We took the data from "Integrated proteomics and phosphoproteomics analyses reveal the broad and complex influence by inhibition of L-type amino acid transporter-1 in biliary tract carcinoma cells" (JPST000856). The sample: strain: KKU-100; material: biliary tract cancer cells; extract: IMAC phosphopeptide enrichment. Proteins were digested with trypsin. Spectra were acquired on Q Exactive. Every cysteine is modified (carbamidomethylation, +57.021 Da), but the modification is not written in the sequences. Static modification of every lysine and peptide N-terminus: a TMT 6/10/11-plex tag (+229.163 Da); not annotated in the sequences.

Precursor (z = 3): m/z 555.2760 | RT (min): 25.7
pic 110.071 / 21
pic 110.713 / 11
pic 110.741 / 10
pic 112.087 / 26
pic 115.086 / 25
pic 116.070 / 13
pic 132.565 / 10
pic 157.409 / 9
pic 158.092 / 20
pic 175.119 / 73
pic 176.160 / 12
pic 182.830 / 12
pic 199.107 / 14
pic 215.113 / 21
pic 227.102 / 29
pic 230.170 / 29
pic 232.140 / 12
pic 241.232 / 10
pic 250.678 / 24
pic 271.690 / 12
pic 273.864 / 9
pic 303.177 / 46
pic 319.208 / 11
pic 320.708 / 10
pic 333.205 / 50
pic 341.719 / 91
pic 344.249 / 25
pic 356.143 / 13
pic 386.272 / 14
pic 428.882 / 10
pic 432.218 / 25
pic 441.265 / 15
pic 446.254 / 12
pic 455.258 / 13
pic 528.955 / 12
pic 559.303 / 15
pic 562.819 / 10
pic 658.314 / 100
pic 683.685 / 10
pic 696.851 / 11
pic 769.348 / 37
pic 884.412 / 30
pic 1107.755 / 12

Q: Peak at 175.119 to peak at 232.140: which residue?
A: The gap is 57.021, which matches glycine (G), residue mass 57.021.

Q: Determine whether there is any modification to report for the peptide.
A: Yes. Reportable: phosphorylation on T4.

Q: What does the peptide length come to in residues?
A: 12 amino acid residues.

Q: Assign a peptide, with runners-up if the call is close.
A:
1. RRGT[Phospho]PEPEEAGR | high, 99%

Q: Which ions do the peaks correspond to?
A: y1 at 175.119; y2 at 232.140; y3 at 303.177; y4 at 432.218; y6 at 658.314; y8 at 884.412; b1 at 386.272; b2 2+ at 271.690; y1-NH3 at 158.092; y2-NH3 at 215.113; y7-H2O at 769.348; b4-H3PO4 2+ at 341.719; PE-CO internal at 199.107; PE internal at 227.102; EPE internal at 356.143; immonium R-NH3 at 112.087; cleaved tag at 230.170

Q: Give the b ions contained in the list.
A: b1 and b2.

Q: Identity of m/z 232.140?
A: The ion y2 accounts for m/z 232.140: the last 2 residues (GR), charge 1+.

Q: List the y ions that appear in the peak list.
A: y1, y2, y3, y4, y6 and y8.

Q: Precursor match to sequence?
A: Calc. m/z 555.2753, error +1.2 ppm.